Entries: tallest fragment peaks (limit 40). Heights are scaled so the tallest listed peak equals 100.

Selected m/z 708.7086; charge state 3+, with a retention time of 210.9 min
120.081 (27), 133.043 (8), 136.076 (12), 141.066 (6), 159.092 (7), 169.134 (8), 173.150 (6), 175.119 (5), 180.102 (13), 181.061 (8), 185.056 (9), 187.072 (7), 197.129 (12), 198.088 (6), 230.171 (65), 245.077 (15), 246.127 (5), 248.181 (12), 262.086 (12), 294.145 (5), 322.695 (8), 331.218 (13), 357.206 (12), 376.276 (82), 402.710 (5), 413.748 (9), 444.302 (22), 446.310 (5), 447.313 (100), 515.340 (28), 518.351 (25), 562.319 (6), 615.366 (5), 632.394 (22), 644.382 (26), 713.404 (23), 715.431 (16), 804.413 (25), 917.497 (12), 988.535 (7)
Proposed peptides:
- [TMT6plex]-TIAEC[Carbamidomethyl]LADEIM[Oxidation]NAAK[TMT6plex] | high
Modified residues: a TMT 6/10/11-plex tag on the N-terminus, carbamidomethylation on C5, oxidation on M11 and a TMT 6/10/11-plex tag on K15
Theoretical neutral mass: 2123.1008 Da
Error: +1.5 ppm
Share of listed intensity explained: 70%
Bonds covered: 11 of 14
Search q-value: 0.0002
Protein's organism: Emiliania huxleyi
Measured neutral mass: 2123.104 Da
Order taken from the database: D8-M11
Fragment annotation: 133.043 is imm. C(cam) | 187.072 is int(AD) | 230.171 is tag ion | 245.077 is int(DE) | 262.086 is int(M[Oxidation]N) | 331.218 is b1 | 376.276 is y1 | 444.302 is b2 | 447.313 is y2 | 515.340 is b3 | 518.351 is y3 | 615.366 is y4-NH3 | 632.394 is y4 | 644.382 is b4 | 715.431 is y5-CH4SO | 804.413 is b5 | 917.497 is b6 | 988.535 is b7

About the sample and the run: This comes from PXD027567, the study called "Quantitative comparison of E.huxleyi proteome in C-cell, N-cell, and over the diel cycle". Species of origin: Emiliania huxleyi. Enzymatic digestion was performed using trypsin. Instrument: Q Exactive HF (fragmentation by HCD).